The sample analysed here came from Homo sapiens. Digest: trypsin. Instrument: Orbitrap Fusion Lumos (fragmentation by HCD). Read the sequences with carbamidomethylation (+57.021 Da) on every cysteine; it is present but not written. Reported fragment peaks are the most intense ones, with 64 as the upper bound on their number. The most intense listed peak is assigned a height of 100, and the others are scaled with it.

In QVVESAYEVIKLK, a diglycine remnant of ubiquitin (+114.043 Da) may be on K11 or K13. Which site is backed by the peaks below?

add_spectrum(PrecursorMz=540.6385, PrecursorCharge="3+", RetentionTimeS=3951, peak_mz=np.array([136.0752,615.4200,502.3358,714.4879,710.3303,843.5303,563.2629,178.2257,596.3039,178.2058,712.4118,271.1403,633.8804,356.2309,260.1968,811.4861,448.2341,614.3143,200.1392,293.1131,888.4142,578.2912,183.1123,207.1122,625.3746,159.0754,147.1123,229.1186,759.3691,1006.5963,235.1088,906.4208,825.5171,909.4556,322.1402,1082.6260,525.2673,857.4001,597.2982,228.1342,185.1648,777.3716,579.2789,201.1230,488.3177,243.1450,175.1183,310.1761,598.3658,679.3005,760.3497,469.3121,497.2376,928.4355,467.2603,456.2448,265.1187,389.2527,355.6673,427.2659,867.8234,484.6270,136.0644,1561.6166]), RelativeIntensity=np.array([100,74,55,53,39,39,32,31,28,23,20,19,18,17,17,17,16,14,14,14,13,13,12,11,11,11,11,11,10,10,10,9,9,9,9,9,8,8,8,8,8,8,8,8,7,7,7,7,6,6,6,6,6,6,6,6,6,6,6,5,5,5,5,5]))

K11 accounts for y1 at 147.1123 and y2 at 260.1968, which K13 cannot do. The modified residue is K11: QVVESAYEVIK(+114.04)LK.

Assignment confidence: 0.99
Ions assigned:
136.0752 → Imm-Y
147.1123 → y1
159.0754 → SA internal
200.1392 → a2
201.1230 → VE-CO internal
207.1122 → AY-CO internal
228.1342 → b2
229.1186 → VE internal
235.1088 → AY internal
260.1968 → y2
265.1187 → YE-CO internal
293.1131 → YE internal
310.1761 → b3-NH3
322.1402 → SAY internal
356.2309 → IK(+114.04) internal
456.2448 → b4
469.3121 → IK(+114.04)L internal
502.3358 → y3
525.2673 → b5-H2O
596.3039 → b6-H2O
614.3143 → b6
615.4200 → y4
714.4879 → y5
759.3691 → b7-H2O
760.3497 → b7-NH3
777.3716 → b7
825.5171 → y6-H2O
843.5303 → y6
888.4142 → b8-H2O
906.4208 → b8
1006.5963 → y7